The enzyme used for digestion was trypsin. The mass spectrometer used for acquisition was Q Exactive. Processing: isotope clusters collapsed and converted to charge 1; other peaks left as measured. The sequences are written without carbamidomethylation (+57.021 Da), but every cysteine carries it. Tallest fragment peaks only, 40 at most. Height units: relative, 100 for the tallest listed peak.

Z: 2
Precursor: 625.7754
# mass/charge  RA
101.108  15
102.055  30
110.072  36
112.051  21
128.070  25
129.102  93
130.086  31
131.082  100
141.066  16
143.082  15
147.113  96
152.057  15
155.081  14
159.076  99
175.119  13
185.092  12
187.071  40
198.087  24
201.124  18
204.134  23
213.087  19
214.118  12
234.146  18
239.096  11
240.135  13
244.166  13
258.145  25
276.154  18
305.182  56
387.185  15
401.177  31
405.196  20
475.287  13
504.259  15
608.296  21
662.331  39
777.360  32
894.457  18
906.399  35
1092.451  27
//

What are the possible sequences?
ASGEEDGTVEEK
Reliability: near certain

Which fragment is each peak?
imm K (101.108); imm E (102.055); y1-H2O+ (129.102); y1-NH3+ (130.086); a2+ (131.082); b2-H2O+ (141.066); y1+ (147.113); b2+ (159.076); int. GE (187.071); b3-H2O+ (198.087); int. TV (201.124); y2-H2O+ (258.145); y2+ (276.154); y3-H2O+ (387.185); y3+ (405.196); y4+ (504.259); y6+ (662.331); y7+ (777.360); y8+ (906.399); y10+ (1092.451)

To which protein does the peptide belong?
Very-long-chain (3R)-3-hydroxyacyl-CoA dehydratase (hacd1, A0A0G2L0Q2), residues 2 to 13.

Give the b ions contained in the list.
b2.

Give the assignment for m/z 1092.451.
m/z 1092.451: y10+, the last 10 residues (GEEDGTVEEK), charge 1+.